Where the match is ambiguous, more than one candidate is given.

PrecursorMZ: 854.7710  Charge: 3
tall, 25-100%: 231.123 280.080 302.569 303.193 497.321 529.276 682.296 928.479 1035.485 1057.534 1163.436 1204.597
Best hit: EKHPDM[Oxidation]LHLLQFPYNGEPPKR (about even)
Measured neutral mass: 2561.291 Da
Ion assignments:
1057.534: y9
497.321: y4
1204.597: y10
529.276: y9(2+)

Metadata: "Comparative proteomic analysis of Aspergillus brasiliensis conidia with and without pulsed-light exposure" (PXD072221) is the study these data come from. Organism of origin: Aspergillus brasiliensis CBS 101740. Sample conditions: strain: CBS 101740; material: conidia; treatment: untreated control; dose: 0 J/cm2. Proteins were subjected to digestion with trypsin. Note that the instrument was Q Exactive HF.